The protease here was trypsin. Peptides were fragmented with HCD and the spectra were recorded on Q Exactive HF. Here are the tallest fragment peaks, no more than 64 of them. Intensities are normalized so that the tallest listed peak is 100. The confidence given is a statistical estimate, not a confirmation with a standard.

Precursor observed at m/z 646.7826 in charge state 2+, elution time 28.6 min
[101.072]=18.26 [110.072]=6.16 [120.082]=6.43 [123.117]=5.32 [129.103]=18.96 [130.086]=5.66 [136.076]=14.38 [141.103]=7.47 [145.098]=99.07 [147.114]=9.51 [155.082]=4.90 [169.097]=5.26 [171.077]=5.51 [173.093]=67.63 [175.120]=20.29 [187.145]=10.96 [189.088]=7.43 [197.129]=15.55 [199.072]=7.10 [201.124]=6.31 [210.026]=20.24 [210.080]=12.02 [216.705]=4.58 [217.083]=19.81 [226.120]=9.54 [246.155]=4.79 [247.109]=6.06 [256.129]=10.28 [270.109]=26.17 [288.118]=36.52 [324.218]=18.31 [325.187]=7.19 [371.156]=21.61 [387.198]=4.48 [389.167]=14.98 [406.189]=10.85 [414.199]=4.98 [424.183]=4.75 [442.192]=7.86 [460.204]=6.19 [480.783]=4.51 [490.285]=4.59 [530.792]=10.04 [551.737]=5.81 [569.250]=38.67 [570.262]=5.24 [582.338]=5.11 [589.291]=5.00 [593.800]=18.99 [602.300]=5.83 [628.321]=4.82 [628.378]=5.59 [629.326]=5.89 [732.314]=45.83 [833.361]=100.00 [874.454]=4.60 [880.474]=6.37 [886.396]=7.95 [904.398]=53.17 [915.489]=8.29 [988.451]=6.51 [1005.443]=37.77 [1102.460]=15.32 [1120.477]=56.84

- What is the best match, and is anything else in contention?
  TADTATYYC[+57.0215]AR
How sure: very strong, 99%
Close rivals: none close

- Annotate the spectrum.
  m/z 175.12: y1 +R
m/z 246.16: y2 +A
m/z 406.19: y3 +C[+57.0215]
m/z 569.25: y4 +Y
m/z 732.31: y5 +Y
m/z 833.36: y6 +T
m/z 904.40: y7 +A
m/z 1005.44: y8 +T
m/z 1120.48: y9 +D
m/z 173.09: b2 +TA
m/z 288.12: b3 +D
m/z 389.17: b4 +T
m/z 460.20: b5 +A
m/z 886.40: y7-H2O
m/z 1102.46: y9-H2O
m/z 551.74: y9-H2O++
m/z 155.08: b2-H2O
m/z 270.11: b3-H2O
m/z 371.16: b4-H2O
m/z 442.19: b5-H2O
m/z 145.10: a2
m/z 189.09: DT-CO internal
m/z 199.07: DT-H2O internal
m/z 217.08: DT internal
m/z 136.08: Y immonium

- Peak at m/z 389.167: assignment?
  At m/z 389.167 the ion is b4, which denotes the first 4 residues (TADT), charge 1+.

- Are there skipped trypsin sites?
  No site was missed.

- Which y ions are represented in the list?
  y1, y2, y3, y4, y5, y6, y7, y8 and y9.

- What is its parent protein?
  Fab4201 heavy chain (A0A0M3KL48), residues 89 to 99 (shared; other genes: 5).